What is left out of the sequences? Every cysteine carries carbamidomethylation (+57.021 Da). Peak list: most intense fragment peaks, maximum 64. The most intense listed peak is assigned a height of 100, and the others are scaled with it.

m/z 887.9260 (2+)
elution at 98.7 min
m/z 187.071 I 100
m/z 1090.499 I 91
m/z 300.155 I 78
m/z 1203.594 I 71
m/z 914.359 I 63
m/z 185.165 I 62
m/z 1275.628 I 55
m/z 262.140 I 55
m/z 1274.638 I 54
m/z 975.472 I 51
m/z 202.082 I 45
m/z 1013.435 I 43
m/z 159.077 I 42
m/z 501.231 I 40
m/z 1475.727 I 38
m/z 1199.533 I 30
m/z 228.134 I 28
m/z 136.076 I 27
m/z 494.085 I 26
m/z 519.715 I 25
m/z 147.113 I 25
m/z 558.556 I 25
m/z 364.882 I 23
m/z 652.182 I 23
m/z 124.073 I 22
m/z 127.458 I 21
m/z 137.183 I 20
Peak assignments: 147.113 y1 +K | 262.140 y2 +D | 975.472 y8 | 1090.499 y9 +D | 1203.594 y10 +L | 1274.638 y11 +A | 187.071 b2 +DA | 300.155 b3 +L | 501.231 b5 +NS | 159.077 a2 | 202.082 int NS | 228.134 int LN
Proposed peptides:
- DALNSALDEELARDDK, probability 99%
Modified residues: none
Calculated mass: 1773.8381 Da
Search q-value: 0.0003
Protein: Pyruvate dehydrogenase E1 component subunit beta (CHLRE_16g677026v5, A8JBC6)
Location: 34-49
Protein's organism: Chlamydomonas reinhardtii
Measured neutral mass: 1773.837 Da

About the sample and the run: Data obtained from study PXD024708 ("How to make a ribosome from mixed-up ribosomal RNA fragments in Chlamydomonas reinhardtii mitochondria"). The sample under study is from Chlamydomonas reinhardtii. Cleaved with trypsin. Instrument | Q Exactive.